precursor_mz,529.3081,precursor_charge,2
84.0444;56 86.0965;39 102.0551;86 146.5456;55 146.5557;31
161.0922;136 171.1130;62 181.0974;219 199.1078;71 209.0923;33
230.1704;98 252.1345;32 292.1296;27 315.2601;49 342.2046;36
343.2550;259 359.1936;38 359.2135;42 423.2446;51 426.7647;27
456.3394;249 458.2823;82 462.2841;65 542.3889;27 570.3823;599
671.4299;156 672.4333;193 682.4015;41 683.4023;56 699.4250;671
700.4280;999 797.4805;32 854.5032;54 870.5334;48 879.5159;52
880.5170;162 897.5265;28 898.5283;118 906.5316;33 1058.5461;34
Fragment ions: 84.0444 = imm. E-H2O | 86.0965 = imm. L/I | 102.0551 = imm. E | 161.0922 = y2 | 171.1130 = int. PT-CO | 181.0974 = int. PT-H2O | 199.1078 = int. PT | 230.1704 = tag ion | 315.2601 = a1 | 343.2550 = b1 | 359.1936 = y4 | 456.3394 = b2 | 542.3889 = a3 | 570.3823 = b3 | 671.4299 = a4 | 682.4015 = b4-NH3 | 699.4250 = b4 | 879.5159 = b6-H2O | 897.5265 = b6
Possible peptides:
* [+229.1629]-IINEPTAA (good)
Monoisotopic mass: 1056.6018 Da
Error: -0.2 ppm
Measured neutral mass: 1056.602 Da
Termini: one end was not made by the enzyme
Residues whose order the peaks leave open: P5-T6

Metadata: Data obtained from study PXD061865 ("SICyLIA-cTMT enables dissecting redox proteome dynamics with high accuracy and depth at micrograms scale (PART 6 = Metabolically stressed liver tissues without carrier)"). The biological material was derived from Mus musculus. The peptides result from digestion with trypsin. Instrument for these spectra: Orbitrap Fusion Lumos. The peak lists were processed by MaxQuant, which moves fragments of known charge to their 1+ m/z.